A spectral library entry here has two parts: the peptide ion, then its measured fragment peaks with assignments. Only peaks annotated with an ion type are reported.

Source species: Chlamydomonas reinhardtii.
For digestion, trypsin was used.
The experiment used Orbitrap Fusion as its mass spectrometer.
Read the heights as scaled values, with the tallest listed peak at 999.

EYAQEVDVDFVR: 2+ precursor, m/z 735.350
265.118	999	a2
346.139	356	b3-H2O
421.255	311	y3
635.349	383	y5
750.378	848	y6
849.447	634	y7
978.489	781	y8
1106.548	554	y9
1177.587	612	y10
Posterior probability: 0.99

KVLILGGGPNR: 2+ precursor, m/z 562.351
175.119	134	y1
210.160	132	b2-H2O
341.255	135	b3
500.258	173	y5
557.279	889	y6
670.363	930	y7
783.448	450	y8
896.531	999	y9
995.599	317	y10
Posterior probability: 0.99